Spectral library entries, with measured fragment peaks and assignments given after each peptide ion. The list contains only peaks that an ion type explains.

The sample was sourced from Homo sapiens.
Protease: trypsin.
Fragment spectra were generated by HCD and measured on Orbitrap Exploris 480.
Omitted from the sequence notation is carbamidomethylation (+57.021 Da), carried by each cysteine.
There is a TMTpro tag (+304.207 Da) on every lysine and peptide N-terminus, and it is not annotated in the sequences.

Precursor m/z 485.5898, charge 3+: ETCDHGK
{110.071, 1000} immonium H
{305.215, 142} cleaved tag
{323.204, 133} y(3)^2
{434.257, 176} b(1)
{451.320, 108} y(1)
{508.342, 437} y(2)
{535.306, 85} b(2)
{810.362, 296} b(4)
Confidence: 99%